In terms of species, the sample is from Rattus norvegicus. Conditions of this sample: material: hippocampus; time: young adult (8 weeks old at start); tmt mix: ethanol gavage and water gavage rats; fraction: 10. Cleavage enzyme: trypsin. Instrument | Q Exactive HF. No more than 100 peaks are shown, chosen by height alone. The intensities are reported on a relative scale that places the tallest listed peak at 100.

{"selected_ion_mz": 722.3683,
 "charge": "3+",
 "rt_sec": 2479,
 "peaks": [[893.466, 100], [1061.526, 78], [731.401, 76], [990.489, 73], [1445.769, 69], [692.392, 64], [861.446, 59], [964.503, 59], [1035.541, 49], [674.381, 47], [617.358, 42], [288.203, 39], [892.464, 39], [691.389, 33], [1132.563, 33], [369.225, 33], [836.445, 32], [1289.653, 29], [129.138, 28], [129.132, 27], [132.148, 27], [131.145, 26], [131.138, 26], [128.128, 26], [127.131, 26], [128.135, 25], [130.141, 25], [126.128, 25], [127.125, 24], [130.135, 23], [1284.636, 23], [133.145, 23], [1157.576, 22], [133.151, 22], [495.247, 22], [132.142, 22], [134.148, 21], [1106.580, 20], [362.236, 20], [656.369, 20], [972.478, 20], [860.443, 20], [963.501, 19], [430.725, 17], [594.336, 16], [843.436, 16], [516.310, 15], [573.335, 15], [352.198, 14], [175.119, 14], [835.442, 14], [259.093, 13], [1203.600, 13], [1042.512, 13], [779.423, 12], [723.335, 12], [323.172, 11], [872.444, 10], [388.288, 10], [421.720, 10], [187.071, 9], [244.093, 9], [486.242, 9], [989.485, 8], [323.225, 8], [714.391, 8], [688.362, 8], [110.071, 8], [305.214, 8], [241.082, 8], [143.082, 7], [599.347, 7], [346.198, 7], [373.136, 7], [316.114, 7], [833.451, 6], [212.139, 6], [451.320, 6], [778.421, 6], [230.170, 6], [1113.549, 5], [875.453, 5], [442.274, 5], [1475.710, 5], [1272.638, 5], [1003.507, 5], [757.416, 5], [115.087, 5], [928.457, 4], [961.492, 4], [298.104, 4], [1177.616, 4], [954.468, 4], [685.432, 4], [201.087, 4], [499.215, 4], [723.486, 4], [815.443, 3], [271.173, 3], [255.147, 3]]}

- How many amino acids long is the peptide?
  21 residues in total.

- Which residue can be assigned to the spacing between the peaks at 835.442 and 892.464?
  Peak-to-peak difference 57.022; matches glycine (G), residue mass 57.021.

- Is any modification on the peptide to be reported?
  Yes, report a TMTpro tag on the N-terminus.

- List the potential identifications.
  (+304.21)-GPGTGGEEAAAAGGSPPQPPR (very high)

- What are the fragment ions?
  126.128 (tag reporter), 127.125 (tag reporter), 127.131 (tag reporter), 128.128 (tag reporter), 128.135 (tag reporter), 129.132 (tag reporter), 129.138 (tag reporter), 130.135 (tag reporter), 130.141 (tag reporter), 131.138 (tag reporter), 131.145 (tag reporter), 132.142 (tag reporter), 132.148 (tag reporter), 133.145 (tag reporter), 133.151 (tag reporter), 134.148 (tag reporter), 175.119 (y1), 244.093 (GGE internal), 255.147 (y2-NH3), 298.104 (GEE-H2O internal), 305.214 (tag ion), 316.114 (GEE internal), 323.172 (PPQ internal), 346.198 (y6++), 352.198 (y3-NH3), 362.236 (b1), 369.225 (y3), 373.136 (GGEE internal), 499.215 (PGTGGE internal), 516.310 (b3), 594.336 (y5), 599.347 (b4-H2O), 617.358 (b4), 656.369 (b5-H2O), 674.381 (b5), 691.389 (y6), 731.401 (b6), 778.421 (y7), 835.442 (y8), 860.443 (b7), 892.464 (y9), 961.492 (a8), 963.501 (y10), 989.485 (b8), 1042.512 (b9-H2O), 1113.549 (b10-H2O)

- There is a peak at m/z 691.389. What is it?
  The ion observed at m/z 691.389 is y6. It represents the last 6 residues (PPQPPR), charge 1+.

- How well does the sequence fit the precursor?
  Compared with the calculated m/z (722.3684), the error amounts to -0.1 ppm.

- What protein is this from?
  Insulin receptor substrate 2 (Irs2, F1MAL5), residues 53 to 73.

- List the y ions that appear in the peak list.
  y1, y3, y5, y6, y7, y8, y9 and y10.